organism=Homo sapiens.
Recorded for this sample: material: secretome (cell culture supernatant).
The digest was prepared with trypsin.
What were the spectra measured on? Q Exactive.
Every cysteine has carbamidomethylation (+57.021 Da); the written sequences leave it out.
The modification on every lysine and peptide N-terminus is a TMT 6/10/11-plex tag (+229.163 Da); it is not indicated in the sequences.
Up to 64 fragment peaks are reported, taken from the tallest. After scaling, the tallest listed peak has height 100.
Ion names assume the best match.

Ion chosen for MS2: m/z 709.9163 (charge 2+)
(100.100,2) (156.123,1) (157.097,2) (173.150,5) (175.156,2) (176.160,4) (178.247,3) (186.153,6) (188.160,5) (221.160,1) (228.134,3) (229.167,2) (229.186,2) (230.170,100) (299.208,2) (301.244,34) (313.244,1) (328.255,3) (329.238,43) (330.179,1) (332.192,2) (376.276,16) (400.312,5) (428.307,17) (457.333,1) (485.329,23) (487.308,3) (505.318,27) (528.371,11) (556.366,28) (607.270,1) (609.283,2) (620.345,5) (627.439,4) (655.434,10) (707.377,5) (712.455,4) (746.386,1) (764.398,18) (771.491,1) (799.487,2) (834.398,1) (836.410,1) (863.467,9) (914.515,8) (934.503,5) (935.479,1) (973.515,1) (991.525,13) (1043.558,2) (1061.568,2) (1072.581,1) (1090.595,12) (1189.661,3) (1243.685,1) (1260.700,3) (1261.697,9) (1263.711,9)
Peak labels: 230.170 is whole tag, 329.238 is b1+, 301.244 is a1+, 556.366 is b4+, 505.318 is y2+, 485.329 is b3+, 764.398 is y5+, 428.307 is b2+, 376.276 is y1+, 991.525 is y8+, 1090.595 is y9+, 528.371 is a4+, 655.434 is b5+, 863.467 is y6+, 914.515 is b8+, 400.312 is a2+, 620.345 is y3+, 707.377 is y4+, 934.503 is y7+, 712.455 is b6+, 627.439 is a5+, 228.134 is int VGA, 487.308 is y2-H2O+, 1043.558 is b9+, 157.097 is int VG, 799.487 is b7+, 771.491 is a7+, 973.515 is y8-H2O+, 746.386 is y5-H2O+, 1072.581 is y9-H2O+, 457.333 is a3+
Matches:
1. VVGAVGSDEK, high
Modifications: only the fixed ones
Monoisotopic mass: 1417.8182 Da
Matched intensity: 85%
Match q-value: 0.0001
Protein match: Prostaglandin reductase 1 (PTGR1, Q14914)
Residues: 169-178
Neutral mass: 1417.818 Da
Residues the ladder does not order: none